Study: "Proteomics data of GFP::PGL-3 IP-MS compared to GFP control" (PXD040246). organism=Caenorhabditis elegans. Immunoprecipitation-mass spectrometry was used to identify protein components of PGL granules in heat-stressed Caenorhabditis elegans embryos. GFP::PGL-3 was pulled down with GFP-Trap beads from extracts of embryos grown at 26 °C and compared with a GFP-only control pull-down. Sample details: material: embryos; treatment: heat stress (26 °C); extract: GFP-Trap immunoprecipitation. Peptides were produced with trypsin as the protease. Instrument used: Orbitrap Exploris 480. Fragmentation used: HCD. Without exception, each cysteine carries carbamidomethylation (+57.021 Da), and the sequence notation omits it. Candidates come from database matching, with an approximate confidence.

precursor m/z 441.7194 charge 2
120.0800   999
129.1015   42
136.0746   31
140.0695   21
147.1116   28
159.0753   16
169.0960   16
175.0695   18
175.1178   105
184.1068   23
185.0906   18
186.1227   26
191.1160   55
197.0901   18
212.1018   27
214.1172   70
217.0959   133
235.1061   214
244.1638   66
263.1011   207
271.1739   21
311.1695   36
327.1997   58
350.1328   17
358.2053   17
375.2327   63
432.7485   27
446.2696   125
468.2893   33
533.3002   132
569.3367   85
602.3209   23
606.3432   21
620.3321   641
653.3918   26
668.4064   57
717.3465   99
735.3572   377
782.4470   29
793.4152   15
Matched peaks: {"175.1178": "y1", "375.2327": "y3", "446.2696": "y4", "533.3002": "y5", "620.3321": "y6", "735.3572": "y7", "263.1011": "b2", "350.1328": "b3", "271.1739": "y2-NH3", "358.2053": "y3-NH3", "602.3209": "y6-H2O", "717.3465": "y7-H2O", "235.1061": "a2", "159.0753": "internal SA", "175.0695": "internal SS", "120.0800": "immonium F"}
Possible identities:
1. FDSSASIR	99%
Mods: none
Molecular formula: C37H59N11O14
Calculated monoisotopic mass: 881.4243 Da
Mass error: -0.1 ppm
From protein: NOmpA Homolog (Drosophila nompA: no mechanoreceptor potential A) (noah-1, Q8T3B7)
Order taken from the database: S6-I7